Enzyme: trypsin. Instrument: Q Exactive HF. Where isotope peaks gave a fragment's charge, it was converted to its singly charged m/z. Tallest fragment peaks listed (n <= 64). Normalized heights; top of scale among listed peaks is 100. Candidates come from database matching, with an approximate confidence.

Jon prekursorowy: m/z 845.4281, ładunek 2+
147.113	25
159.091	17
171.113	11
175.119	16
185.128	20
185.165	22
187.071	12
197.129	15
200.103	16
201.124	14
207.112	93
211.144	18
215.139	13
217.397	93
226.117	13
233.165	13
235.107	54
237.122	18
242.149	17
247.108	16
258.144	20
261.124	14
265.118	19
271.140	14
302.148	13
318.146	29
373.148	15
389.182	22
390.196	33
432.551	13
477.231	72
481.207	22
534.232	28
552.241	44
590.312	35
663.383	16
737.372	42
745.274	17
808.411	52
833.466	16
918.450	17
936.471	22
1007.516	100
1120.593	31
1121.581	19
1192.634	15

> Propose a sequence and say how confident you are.
SFYTAIAQAFLSNEK
Estimated probability: 0.99

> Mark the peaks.
1007.516  y9+
207.112  a2+
477.231  y4+
235.107  b2+
808.411  y7+
552.241  b5-H2O+
737.372  y6+
590.312  y5+
390.196  y3+
1120.593  y10+
147.113  y1+
936.471  y8+
481.207  b4-H2O+
258.144  y2-H2O+
185.128  int(AI)
265.118  int(YT)
237.122  int(YT-CO)
918.450  y8-H2O+
200.103  int(AQ)
247.108  int(YT-H2O)
271.140  int(AQA)
201.124  int(LS)